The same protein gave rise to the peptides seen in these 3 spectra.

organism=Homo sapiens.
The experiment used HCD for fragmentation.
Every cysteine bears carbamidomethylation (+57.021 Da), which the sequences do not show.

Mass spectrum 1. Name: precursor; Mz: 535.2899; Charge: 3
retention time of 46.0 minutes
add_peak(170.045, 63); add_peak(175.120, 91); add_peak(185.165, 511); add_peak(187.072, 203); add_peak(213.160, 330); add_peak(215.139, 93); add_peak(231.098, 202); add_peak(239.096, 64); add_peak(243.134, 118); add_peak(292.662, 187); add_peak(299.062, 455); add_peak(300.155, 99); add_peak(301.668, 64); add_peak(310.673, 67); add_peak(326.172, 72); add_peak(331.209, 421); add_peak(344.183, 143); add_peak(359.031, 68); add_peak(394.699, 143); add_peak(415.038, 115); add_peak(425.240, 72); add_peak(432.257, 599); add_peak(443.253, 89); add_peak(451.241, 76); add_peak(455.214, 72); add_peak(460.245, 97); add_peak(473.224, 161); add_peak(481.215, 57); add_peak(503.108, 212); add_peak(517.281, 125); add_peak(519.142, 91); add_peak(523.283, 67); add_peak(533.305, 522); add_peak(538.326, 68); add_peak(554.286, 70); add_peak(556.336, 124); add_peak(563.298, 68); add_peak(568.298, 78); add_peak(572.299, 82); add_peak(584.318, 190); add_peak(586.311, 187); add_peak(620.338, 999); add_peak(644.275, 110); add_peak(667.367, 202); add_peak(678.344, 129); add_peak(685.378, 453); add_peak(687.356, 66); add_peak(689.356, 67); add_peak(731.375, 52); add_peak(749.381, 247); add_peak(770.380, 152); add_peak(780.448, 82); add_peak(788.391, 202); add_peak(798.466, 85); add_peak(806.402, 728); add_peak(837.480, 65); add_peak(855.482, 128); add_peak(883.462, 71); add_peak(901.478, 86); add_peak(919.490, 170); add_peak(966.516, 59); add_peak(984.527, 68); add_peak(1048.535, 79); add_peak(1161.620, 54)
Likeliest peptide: VLTELELGESTTGVR (99%)
Fragment ions: y1 175.12, a2 185.17, internal-GE 187.07, b2 213.16, internal-LT 215.14, internal-TE 231.10, internal-EL 243.13, internal-ELG 300.16, y6-H2O²⁺ 301.67, y6²⁺ 310.67, internal-LTE-H2O 326.17, y3 331.21, internal-LTE 344.18, y8-H2O²⁺ 394.70, b4-H2O 425.24, y4 432.26, b4 443.25, y9-H2O²⁺ 451.24, y9²⁺ 460.25, internal-TELE 473.22, y5 533.31, b5-H2O 538.33, b5 556.34, y11-H2O²⁺ 572.30, y6 620.34, b6-H2O 667.37, b6 685.38, y13-H2O²⁺ 687.36, y7-H2O 731.38, y7 749.38, b7-H2O 780.45, y8-H2O 788.39, b7 798.47, y8 806.40, b8-H2O 837.48, b8 855.48, y9-H2O 901.48, y9 919.49, b9-H2O 966.52, b9 984.53, y10 1048.54, y11 1161.62

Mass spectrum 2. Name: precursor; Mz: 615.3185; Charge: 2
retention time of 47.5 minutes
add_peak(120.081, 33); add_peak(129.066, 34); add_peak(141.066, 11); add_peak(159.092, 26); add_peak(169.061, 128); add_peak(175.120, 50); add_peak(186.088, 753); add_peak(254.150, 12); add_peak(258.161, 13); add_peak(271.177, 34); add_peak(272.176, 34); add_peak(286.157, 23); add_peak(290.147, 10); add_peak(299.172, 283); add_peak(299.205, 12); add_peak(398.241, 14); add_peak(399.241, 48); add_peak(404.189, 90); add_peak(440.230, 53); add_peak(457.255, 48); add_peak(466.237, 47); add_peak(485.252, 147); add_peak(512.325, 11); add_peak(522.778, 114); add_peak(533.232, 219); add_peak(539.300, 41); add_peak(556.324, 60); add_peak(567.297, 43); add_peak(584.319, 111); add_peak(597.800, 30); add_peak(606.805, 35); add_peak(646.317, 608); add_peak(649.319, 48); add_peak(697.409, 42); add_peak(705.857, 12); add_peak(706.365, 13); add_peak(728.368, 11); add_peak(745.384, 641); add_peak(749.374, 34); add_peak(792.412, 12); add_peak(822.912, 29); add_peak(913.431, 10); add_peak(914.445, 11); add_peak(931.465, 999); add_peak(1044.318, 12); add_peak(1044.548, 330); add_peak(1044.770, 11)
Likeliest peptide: GQIWVLENDR (99%)
Fragment ions: imm W 159.09, b2-NH3 169.06, y1 175.12, b2 186.09, internal-WV-CO 258.16, a3 271.18, internal-WV 286.16, y2 290.15, b3 299.17, internal-IWV 399.24, y3 404.19, a4 457.26, y7²⁺ 466.24, b4 485.25, internal-IWVL 512.33, y8²⁺ 522.78, y4 533.23, a5 556.32, b5-NH3 567.30, b5 584.32, precursor-NH3²⁺ 606.81, y5 646.32, b6 697.41, y6 745.38, y7-NH3 914.45, y7 931.47, y8 1044.55

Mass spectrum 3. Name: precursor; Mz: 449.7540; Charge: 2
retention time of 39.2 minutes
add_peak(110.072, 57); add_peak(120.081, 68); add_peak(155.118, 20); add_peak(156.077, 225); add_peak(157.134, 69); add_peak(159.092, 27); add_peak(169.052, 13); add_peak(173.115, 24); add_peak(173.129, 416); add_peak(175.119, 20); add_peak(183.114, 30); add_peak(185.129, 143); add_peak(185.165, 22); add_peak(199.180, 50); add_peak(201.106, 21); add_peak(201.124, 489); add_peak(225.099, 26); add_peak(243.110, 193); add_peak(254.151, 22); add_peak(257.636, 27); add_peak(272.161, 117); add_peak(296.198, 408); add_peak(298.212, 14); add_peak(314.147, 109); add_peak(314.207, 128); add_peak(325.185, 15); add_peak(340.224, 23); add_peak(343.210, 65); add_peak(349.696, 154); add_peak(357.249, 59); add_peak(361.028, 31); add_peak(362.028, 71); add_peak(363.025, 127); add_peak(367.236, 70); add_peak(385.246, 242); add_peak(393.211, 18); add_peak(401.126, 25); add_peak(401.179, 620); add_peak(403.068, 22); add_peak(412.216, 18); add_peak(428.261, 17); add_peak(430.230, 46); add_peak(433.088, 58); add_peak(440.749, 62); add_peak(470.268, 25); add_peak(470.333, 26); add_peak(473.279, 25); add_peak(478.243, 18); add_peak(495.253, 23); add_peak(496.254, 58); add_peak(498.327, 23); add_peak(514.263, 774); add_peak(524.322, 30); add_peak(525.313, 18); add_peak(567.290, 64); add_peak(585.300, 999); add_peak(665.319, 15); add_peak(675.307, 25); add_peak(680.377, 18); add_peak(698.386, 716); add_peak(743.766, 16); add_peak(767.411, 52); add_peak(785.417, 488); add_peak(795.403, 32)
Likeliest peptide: LSLAISASH (99%)
Fragment ions: imm H 110.07, y1 156.08, internal-LA-CO 157.13, a2 173.13, b2-H2O 183.11, internal-LA 185.13, b2 201.12, y2-H2O 225.10, y2 243.11, internal-SLA-H2O 254.15, y5²⁺ 257.64, internal-SLA 272.16, b3-H2O 296.20, internal-LAI 298.21, y3 314.15, b3 314.21, y7²⁺ 349.70, a4 357.25, b4-H2O 367.24, b4 385.25, y8²⁺ 393.21, y4 401.18, precursor-H2O²⁺ 440.75, a5 470.33, y5-H2O 496.25, b5 498.33, y5 514.26, y6-H2O 567.29, y6 585.30, y7-H2O 680.38, y7 698.39, y8-H2O 767.41, y8 785.42

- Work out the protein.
  Protein kinase C-binding protein NELL2 (NELL2, Q99435).

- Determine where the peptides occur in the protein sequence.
  VLTELELGESTTGVR (32-46), LSLAISASH (153-161), GQIWVLENDR (650-659).

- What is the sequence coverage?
  Residue count: 34 covered of 816 total (4%).